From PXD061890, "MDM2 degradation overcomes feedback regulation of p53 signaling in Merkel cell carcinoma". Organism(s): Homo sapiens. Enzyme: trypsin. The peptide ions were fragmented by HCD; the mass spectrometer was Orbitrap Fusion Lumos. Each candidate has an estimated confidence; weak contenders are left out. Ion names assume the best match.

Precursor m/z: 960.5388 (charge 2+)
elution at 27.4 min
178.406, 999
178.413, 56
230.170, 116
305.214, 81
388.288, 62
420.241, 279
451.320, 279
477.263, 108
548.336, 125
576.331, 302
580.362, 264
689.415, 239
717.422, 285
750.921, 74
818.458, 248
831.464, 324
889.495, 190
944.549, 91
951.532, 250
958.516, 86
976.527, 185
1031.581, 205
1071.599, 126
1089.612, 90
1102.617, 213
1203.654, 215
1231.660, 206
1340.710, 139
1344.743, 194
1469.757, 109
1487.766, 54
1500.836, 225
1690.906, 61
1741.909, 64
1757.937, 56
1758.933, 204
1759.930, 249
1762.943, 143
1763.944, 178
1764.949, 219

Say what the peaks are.
451.320	y(1)
580.362	y(2)
717.422	y(3)
831.464	y(4)
944.549	y(5)
1031.581	y(6)
1102.617	y(7)
1231.660	y(8)
1344.743	y(9)
1500.836	y(11)
750.921	y(11)++
420.241	b(1)
477.263	b(2)
576.331	b(3)
689.415	b(4)
818.458	b(5)
889.495	b(6)
976.527	b(7)
1089.612	b(8)
1203.654	b(9)
1340.710	b(10)
1469.757	b(11)
958.516	b(7)-H2O
1071.599	b(8)-H2O
548.336	a(3)
951.532	parent-H2O++
305.214	whole tag

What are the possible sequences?
(tmtpro)-DGVIEASINHEK(tmtpro), probability 0.99

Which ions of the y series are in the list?
y1, y2, y3, y4, y5, y6, y7, y8, y9 and y11.

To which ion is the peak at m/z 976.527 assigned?
What appears at m/z 976.527 is b(7), namely the first 7 residues (DGVIEAS), charge 1+.

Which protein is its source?
26S proteasome non-ATPase regulatory subunit 3 (PSMD3, O43242), residues 444 to 455.

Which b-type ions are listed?
b1, b2, b3, b4, b5, b6, b7, b8, b9, b10 and b11.